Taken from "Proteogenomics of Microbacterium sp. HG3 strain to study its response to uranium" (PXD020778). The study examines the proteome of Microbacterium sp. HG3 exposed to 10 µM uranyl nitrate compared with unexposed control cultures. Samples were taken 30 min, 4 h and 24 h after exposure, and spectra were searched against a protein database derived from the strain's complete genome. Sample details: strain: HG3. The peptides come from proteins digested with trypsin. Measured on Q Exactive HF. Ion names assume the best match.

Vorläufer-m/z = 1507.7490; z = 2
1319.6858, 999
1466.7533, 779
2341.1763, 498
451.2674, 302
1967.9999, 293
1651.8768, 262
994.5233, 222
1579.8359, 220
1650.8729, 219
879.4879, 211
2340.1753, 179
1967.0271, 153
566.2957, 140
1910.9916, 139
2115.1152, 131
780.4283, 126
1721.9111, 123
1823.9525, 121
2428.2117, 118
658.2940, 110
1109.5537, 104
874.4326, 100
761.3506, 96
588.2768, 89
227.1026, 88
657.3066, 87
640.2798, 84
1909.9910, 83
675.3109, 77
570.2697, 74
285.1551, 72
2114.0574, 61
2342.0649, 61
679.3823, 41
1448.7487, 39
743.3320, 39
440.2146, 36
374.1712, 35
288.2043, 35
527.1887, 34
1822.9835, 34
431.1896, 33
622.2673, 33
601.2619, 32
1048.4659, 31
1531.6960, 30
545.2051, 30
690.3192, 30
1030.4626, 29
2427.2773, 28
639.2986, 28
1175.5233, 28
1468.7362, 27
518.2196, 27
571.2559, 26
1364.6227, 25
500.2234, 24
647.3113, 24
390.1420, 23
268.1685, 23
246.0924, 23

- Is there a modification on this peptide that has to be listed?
  No, none.

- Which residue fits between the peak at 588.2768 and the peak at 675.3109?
  The separation is 87.0341, consistent with serine (S) at residue mass 87.0320.

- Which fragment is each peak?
  y2 (288.20); y3 (451.27); y4 (566.30); y5 (679.38); y6 (780.43); y7 (879.49); y8 (994.52); y9 (1109.55); y11 (1319.69); y12 (1466.75); y13 (1579.84); y14 (1650.87); y15 (1721.91); y16 (1822.98); y17 (1909.99); y18 (1967.03); y19 (2114.06); y21 (2340.18); b6 (588.28); b7 (675.31); b10 (1048.47); b14 (1364.62); y12-H2O (1448.75); b3-H2O (268.17); b5-NH3 (440.21); b6-H2O (570.27); b6-NH3 (571.26); b7-H2O (657.31); b7-NH3 (658.29); b10-H2O (1030.46); b12-NH3 (1175.52); b16-NH3 (1531.70); internal PE (227.10); internal NM (246.09); internal IGN (285.16); internal PEF (374.17); internal GNMS (390.14); internal PEFG (431.19); y14 iso1 (1651.88); y17 iso1 (1910.99)

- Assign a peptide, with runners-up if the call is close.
  ATIGNMSPEFGSTAAIFPIDDVTLDYLR [99%]

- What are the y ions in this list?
  y2, y3, y4, y5, y6, y7, y8, y9, y11, y12, y13, y14, y15, y16, y17, y18, y19 and y21.

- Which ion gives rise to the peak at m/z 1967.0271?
  m/z 1967.0271 is labelled y18, which refers to the last 18 residues (GSTAAIFPIDDVTLDYLR), charge 1+.